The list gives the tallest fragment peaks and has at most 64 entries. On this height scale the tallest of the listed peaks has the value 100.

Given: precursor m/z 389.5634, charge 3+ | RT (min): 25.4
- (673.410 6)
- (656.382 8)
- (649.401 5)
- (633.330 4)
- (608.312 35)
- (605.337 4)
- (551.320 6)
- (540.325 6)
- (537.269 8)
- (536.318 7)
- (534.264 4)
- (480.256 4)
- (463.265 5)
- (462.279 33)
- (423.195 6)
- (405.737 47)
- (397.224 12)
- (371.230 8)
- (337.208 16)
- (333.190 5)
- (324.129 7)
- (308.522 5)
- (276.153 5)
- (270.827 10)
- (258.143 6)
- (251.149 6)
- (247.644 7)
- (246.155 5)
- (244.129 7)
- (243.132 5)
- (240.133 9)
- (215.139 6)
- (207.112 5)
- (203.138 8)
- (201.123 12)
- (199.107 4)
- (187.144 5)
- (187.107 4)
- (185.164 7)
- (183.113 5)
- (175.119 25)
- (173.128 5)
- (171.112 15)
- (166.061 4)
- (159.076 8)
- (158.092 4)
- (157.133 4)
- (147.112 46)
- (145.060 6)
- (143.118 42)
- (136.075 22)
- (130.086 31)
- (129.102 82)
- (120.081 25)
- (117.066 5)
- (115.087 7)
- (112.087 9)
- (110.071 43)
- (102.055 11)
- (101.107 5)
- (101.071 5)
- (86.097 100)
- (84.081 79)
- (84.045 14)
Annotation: 175.119 y1 +R | 246.155 y2 +A | 673.410 y6 | 337.208 y6(2+) | 405.737 y7(2+) +H | 462.279 y8(2+) +I | 308.522 y8(3+) | 540.325 y10(2+) +GV | 145.060 b2 +SG | 244.129 b3 +V | 276.153 b6(2+) +IHG | 158.092 y1-NH3 | 656.382 y6-NH3 | 397.224 y7-NH3(2+) | 117.066 a2 | 86.097 imm(L/I) | 110.071 imm(H) | 112.087 imm(R-NH3)
Top candidate: SGVIHGLTRAR
ID confidence: 99%
Alternative assignments: none
Modifications: none | Formula: C49H87N19O14 | Monoisotopic mass: 1165.6680 Da | Explained intensity: 36% | Bond coverage: 8 of 10 | Measured neutral mass: 1165.668 Da | Residues the ladder does not order: L7-R9

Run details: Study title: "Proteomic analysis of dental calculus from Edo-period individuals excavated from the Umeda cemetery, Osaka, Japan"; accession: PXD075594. The sample: organism: Homo sapiens; material: dental calculus (archaeological). Proteolysis: trypsin. Acquired on Q Exactive Plus with HCD.